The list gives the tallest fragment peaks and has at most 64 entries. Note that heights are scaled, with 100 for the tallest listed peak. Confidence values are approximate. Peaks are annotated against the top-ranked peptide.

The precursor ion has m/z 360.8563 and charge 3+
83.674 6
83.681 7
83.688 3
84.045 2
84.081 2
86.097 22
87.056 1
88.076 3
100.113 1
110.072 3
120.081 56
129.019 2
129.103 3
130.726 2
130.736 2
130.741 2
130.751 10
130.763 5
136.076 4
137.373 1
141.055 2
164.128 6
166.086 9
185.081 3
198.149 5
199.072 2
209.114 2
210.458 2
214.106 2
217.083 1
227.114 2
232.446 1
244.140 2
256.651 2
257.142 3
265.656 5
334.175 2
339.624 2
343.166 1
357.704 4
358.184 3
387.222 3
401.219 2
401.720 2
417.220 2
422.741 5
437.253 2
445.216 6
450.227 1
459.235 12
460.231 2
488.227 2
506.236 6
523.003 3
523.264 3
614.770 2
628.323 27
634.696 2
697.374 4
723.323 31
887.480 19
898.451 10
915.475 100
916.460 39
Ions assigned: y1 (166.09), y4 (523.26), b2 (244.14), b3 (358.18), b4 (445.22), b6^2 (357.70), b7^2 (401.22), b8 (915.48), y4-NH3 (506.24), b2-NH3 (227.11), b4-H2O^2 (214.11), b6-NH3 (697.37), b8-NH3 (898.45), a4 (417.22), a8 (887.48), imm(L/I) (86.10), imm(N) (87.06), imm(F) (120.08)
Proposed peptides:
#1 SRNSLRSNF - confident, 99%
Modifications: none
Chemical formula: C44H73N17O15
Theoretical neutral mass: 1079.5472 Da
Mass error: -0.1 ppm
Measured neutral mass: 1079.547 Da
Order not shown by the fragments: S1-R2

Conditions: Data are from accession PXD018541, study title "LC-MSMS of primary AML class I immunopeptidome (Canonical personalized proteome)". Taxon: Homo sapiens. Sample conditions: material: xenograft tumor from NSG mouse; clinical group: acute myeloid leukemia; extract: MHC class I peptides. The peptides under study were measured in the absence of a protease digestion step. Tandem mass spectra were obtained on Q Exactive HF.